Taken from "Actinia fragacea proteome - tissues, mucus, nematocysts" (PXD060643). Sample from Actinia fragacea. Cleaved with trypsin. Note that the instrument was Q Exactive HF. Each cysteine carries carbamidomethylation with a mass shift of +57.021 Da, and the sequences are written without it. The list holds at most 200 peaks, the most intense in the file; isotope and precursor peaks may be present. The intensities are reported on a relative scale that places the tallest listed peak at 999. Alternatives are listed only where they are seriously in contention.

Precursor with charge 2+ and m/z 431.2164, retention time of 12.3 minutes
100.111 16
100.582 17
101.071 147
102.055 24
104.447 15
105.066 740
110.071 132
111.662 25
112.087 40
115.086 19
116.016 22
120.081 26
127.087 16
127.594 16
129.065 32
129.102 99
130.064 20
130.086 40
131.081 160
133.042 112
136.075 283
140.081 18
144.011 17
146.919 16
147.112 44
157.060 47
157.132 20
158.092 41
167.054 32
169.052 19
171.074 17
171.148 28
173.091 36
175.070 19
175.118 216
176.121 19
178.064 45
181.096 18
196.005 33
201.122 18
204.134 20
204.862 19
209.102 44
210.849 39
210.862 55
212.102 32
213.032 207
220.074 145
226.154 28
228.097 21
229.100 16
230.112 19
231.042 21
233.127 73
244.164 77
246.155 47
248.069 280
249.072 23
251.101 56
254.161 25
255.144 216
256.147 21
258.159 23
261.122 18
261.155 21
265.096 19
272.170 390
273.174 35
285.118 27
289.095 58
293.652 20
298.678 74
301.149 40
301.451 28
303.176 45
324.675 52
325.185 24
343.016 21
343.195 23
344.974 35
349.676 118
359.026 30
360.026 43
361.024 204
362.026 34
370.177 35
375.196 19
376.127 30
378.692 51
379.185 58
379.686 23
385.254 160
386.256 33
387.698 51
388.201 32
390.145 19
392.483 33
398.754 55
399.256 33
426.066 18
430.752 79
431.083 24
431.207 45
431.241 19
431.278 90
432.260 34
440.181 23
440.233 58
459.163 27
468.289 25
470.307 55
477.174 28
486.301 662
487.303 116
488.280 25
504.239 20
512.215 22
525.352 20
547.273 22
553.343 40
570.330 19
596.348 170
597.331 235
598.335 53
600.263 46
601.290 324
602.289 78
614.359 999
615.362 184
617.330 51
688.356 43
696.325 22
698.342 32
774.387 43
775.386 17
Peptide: SCQTLPR - 0.99
Elemental formula: C34H60N12O12S
Theoretical neutral mass: 860.4174 Da
Precursor mass error: +0.9 ppm
Protein match: Uncharacterized protein LOC116306407 (LOC116306407, A0A6P8IYR6)
Protein positions: 33-39
Measured neutral mass: 860.418 Da
Residues whose order the peaks leave open: none
Peaks accounted for: 101.07 (imm Q), 112.09 (imm R-NH3), 133.04 (imm C(cam)), 158.09 (y1-NH3), 175.12 (y1), 176.12 (y1 13C), 212.10 (int QT-H2O), 220.07 (a2), 230.11 (int QT), 248.07 (b2), 249.07 (b2 13C), 254.16 (y2-H2O), 255.14 (y2-NH3), 256.15 (y2-NH3 13C), 272.17 (y2), 273.17 (y2 13C), 289.10 (int CQ), 298.68 (y5-H2O(2+)), 325.19 (int QTL-H2O), 343.20 (int QTL), 376.13 (b3), 378.69 (y6-H2O(2+)), 379.19 (y6-NH3(2+)), 379.69 (y6-NH3(2+) 13C), 385.25 (y3), 386.26 (y3 13C), 387.70 (y6(2+)), 388.20 (y6(2+) 13C), 390.15 (int CQT), 459.16 (b4-H2O), 468.29 (y4-H2O), 477.17 (b4), 486.30 (y4), 487.30 (y4 13C), 596.35 (y5-H2O), 597.33 (y5-NH3), 598.34 (y5-NH3 13C), 614.36 (y5), 615.36 (y5 13C), 774.39 (y6), 775.39 (y6 13C)